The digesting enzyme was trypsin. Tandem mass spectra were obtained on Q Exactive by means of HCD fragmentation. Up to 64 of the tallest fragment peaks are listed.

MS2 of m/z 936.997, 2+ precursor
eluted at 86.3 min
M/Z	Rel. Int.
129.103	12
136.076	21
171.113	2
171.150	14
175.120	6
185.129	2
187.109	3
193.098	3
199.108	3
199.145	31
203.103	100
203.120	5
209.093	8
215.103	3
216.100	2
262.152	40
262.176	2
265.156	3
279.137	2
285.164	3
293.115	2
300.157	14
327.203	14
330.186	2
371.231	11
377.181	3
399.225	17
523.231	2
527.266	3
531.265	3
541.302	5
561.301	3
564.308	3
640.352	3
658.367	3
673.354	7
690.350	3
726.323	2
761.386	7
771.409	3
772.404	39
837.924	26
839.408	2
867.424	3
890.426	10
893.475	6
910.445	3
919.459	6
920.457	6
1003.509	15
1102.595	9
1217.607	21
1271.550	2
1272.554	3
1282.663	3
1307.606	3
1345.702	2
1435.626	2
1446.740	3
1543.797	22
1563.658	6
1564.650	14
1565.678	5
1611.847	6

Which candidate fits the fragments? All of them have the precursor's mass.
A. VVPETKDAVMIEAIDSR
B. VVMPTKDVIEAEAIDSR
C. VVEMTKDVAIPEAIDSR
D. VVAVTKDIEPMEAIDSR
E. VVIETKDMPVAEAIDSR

Choice B, VVMPTKDVIEAEAIDSR. A count of matched b and y ions gives 8 for A, 19 for B, 8 for C, 8 for D and 9 for E.

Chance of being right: 99%
Peak annotations: 175.120 y(1), 262.152 y(2), 377.181 y(3), 561.301 y(5), 690.350 y(6), 761.386 y(7), 890.426 y(8), 1003.509 y(9), 1217.607 y(11), 1345.702 y(12), 673.354 y(12)^2+, 1446.740 y(13), 1543.797 y(14), 772.404 y(14)^2+, 837.924 y(15)^2+, 199.145 b(2), 330.186 b(3), 771.409 b(7), 1611.847 b(15), 171.150 a(2), 171.113 int. PT-CO, 185.129 int. AI, 187.109 int. DV-CO, 199.108 int. PT, 215.103 int. DV, 300.157 int. AID, 327.203 int. PTK, 541.302 int. PTKDV